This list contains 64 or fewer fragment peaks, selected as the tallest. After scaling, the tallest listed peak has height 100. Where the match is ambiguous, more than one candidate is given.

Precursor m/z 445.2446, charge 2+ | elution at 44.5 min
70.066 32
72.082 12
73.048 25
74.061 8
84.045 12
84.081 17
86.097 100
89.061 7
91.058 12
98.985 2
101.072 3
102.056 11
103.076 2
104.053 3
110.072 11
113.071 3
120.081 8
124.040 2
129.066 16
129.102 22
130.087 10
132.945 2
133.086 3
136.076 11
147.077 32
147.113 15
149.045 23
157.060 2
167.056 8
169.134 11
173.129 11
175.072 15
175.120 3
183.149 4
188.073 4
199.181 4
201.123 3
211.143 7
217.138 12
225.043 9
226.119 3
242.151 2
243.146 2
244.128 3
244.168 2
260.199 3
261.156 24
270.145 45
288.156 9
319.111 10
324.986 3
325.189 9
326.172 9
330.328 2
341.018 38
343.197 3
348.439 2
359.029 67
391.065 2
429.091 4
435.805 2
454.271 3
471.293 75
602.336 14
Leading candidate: SSLMPLNK
Probability correct: 98%
Close rivals: none
Monoisotopic mass: 888.4739 Da
Share of listed intensity explained: 55%
Cleavages seen: 5 of 7
Protein match: Dual-specificity RNA methyltransferase RlmN (rlmN, O25970)
Residues: 236-243
Taxon: Helicobacter pylori
Order not fixed by the main ion series: P5-L6
Identified fragments:
70.066 32 immonium P
72.082 12 ?
73.048 25 ?
74.061 8 ?
84.045 12 ?
84.081 17 immonium K-17
86.097 100 immonium L/I
89.061 7 ?
91.058 12 ?
98.985 2 ?
101.072 3 ?
102.056 11 ?
103.076 2 ?
104.053 3 immonium M
110.072 11 ?
113.071 3 ?
120.081 8 ?
124.040 2 ?
129.066 16 ?
129.102 22 y1-18
130.087 10 y1-17
132.945 2 ?
133.086 3 ?
136.076 11 ?
147.077 32 a2
147.113 15 y1
149.045 23 ?
157.060 2 b2-18
167.056 8 ?
169.134 11 ?
173.129 11 int. SL-28
175.072 15 b2
175.120 3 ?
183.149 4 int. PL-28
188.073 4 ?
199.181 4 ?
201.123 3 int. SL
211.143 7 int. PL
217.138 12 ?
225.043 9 ?
226.119 3 ?
242.151 2 ?
243.146 2 y2-18
244.128 3 y2-17
244.168 2 ?
260.199 3 ?
261.156 24 y2
270.145 45 b3-18
288.156 9 b3
319.111 10 ?
324.986 3 ?
325.189 9 int. PLN
326.172 9 ?
330.328 2 ?
341.018 38 ?
343.197 3 ?
348.439 2 ?
359.029 67 ?
391.065 2 ?
429.091 4 ?
435.805 2 ?
454.271 3 y4-17
471.293 75 y4
602.336 14 y5

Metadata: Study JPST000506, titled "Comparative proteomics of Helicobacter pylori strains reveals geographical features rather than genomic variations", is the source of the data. Experimental condition: organism: Helicobacter pylori. The sample was digested using trypsin.